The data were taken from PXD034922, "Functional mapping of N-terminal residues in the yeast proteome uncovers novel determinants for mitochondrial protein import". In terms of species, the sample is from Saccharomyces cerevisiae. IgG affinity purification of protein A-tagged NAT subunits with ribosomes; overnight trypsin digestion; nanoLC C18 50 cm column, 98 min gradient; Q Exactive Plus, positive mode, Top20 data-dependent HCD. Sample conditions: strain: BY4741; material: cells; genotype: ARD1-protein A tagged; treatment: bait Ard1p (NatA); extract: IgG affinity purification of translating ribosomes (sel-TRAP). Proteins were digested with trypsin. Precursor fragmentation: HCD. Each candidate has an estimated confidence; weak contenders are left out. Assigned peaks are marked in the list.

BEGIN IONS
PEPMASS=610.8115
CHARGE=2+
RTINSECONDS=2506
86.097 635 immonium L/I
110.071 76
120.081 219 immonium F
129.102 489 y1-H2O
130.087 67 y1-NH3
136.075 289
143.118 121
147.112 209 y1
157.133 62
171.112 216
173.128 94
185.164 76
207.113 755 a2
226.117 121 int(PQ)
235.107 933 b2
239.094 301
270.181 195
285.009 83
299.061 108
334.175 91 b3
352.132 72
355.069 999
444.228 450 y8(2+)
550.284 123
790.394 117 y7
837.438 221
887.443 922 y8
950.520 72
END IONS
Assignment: SFVPQDLESAK
How sure: high
PTMs: none | Monoisotopic mass: 1219.6085 Da